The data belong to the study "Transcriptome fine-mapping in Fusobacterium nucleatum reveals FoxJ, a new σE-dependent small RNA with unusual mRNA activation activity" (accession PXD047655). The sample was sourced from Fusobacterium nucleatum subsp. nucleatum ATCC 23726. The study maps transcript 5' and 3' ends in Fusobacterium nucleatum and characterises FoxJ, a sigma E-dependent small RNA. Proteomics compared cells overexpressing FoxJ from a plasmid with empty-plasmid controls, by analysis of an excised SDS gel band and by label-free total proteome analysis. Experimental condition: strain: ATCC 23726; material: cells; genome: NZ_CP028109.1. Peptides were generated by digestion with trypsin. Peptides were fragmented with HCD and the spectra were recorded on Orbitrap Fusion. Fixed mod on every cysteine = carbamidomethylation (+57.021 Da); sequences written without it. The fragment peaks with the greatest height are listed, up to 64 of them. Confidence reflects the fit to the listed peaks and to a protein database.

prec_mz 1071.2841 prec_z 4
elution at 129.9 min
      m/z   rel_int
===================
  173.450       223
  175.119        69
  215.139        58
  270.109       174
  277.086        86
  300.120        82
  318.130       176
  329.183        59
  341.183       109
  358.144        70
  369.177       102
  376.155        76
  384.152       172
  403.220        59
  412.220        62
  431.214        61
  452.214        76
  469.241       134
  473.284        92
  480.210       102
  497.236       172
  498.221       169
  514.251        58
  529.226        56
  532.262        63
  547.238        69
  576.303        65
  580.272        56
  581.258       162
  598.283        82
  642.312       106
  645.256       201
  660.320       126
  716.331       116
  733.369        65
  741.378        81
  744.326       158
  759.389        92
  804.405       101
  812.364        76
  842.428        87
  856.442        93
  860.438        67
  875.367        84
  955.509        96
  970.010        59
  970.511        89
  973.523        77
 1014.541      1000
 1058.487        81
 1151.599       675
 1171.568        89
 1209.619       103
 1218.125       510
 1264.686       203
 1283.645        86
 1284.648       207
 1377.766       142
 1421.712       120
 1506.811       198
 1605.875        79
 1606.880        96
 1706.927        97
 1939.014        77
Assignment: TTDITGAVTLPDGVEM[Oxidation]VMPGDNITMTVELIHPIAMEQGLR, probability 90%; else TTDITGAVTLPDGVEMVM[Oxidation]PGDNITMTVELIHPIAMEQGLR, probability 10%
Same sequence; the site is what is uncertain.
Mods: oxidation on M16; Calculated mass: 4281.1041 Da; Bonds covered: 21 of 39; Order not fixed by the main ion series: T1-D3, G6-A7, P11-V17, P19-I23, T24-M25, P32-I33, M35-E36, Q37-L39
Fragment assignments for the first candidate: y1 = 175.12, internal-IT = 215.14, internal-PDG = 270.11, internal-EM[Oxidation] = 277.09, b3-H2O = 300.12, b3 = 318.13, internal-NIT = 329.18, internal-VEM[Oxidation]-H2O = 358.14, internal-PDGV = 369.18, internal-VEM[Oxidation] = 376.16, internal-PGDN = 384.15, a4 = 403.22, b4 = 431.21, y4 = 473.28, internal-PGDNI = 497.24, internal-PDGVE = 498.22, b5-H2O = 514.25, b5 = 532.26, y10++ = 576.30, internal-PGDNIT = 598.28, b7-H2O = 642.31, internal-PDGVEM[Oxidation] = 645.26, b7 = 660.32, y6 = 733.37, b8-H2O = 741.38, b8 = 759.39, y7 = 804.41, b9-H2O = 842.43, b9 = 860.44, b10-H2O = 955.51, y17++ = 970.01, y17++ isotope = 970.51, b10 = 973.52, y9 = 1014.54, y10 = 1151.60, y22-NH3++ = 1209.62, y22++ = 1218.13, y11 = 1264.69, y23++ = 1283.65, y36+++ = 1284.65, y12 = 1377.77, y13 = 1506.81, y14 = 1605.88, y14 isotope = 1606.88, y15 = 1706.93, y17 = 1939.01